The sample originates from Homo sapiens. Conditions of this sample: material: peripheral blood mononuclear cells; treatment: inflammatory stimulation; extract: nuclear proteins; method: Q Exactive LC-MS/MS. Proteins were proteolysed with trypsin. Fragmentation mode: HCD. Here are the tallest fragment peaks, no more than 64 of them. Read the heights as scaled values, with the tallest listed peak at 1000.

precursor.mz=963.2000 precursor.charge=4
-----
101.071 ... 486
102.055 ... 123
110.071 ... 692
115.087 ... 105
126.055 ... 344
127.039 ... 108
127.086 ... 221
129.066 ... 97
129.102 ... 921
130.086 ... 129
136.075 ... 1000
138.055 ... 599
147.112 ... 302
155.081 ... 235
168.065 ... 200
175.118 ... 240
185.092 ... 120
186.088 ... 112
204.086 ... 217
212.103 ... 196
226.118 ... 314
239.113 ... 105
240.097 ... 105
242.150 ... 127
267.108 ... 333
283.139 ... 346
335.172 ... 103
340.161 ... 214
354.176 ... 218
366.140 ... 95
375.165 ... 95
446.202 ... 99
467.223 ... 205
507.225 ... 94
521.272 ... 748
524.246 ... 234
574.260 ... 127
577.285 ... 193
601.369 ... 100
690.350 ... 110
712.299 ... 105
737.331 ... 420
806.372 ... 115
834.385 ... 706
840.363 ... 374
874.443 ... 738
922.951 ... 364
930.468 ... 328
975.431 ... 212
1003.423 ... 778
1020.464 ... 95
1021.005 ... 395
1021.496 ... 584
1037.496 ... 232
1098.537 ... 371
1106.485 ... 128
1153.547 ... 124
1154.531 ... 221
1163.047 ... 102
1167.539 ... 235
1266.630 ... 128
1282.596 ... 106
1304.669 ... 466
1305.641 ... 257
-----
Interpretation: HEPYGQQYPGQGPPSGQPPYGGHQPGLYPQQPNYK with an M+1 precursor 0.50; alternatively HEPYGQQYPGQ[Deamidated]GPPSGQPPYGGHQPGLYPQQPNYK 0.15; alternatively HEPYGQQYPGQGPPSGQPPYGGHQ[Deamidated]PGLYPQQPNYK 0.10; alternatively HEPYGQQYPGQGPPSGQ[Deamidated]PPYGGHQPGLYPQQPNYK 0.10
Protein match: AT-rich interactive domain-containing protein 1B (ARID1B, Q8NFD5) | Protein's organism: Homo sapiens
Interpreted peaks for the first candidate: y1 (147.112); y4 (521.272); y7 (874.443); y8 (1037.496); y11 (1304.669); y18++ (1021.005); y24++ (1282.596); b2 (267.108); b6 (712.299); b7 (840.363); b8 (1003.423); b23+++ (806.372); y1-H2O (129.102); y1-NH3 (130.086); y8-NH3 (1020.464); a2 (239.113); a8 (975.431); int PGQ (283.139); int QPN (340.161); int PQQ (354.176); int PNY (375.165); int PYGQ (446.202); int PPSGQ (467.223); int PYGQQ (574.260); Imm-Q (101.071); Imm-E (102.055); Imm-H (110.071); Imm-Y (136.075)